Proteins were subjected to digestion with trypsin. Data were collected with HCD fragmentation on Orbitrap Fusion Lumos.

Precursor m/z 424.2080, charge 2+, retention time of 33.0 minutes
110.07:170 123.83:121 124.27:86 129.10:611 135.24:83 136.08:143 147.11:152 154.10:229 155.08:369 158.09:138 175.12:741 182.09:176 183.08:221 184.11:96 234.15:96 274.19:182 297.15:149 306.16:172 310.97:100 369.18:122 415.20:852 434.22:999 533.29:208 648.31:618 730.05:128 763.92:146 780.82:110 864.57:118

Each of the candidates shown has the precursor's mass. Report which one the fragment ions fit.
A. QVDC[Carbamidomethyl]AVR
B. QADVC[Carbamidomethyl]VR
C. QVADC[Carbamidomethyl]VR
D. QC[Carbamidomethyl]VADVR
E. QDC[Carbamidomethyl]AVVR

B = QADVC[Carbamidomethyl]VR.

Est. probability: 0.99
Peak assignments: 434.22 y3 | 415.20 p-H2O++ | 175.12 y1 | 648.31 y5 | 183.08 b2-NH3 | 533.29 y4 | 274.19 y2 | 182.09 b2-H2O | 158.09 y1-NH3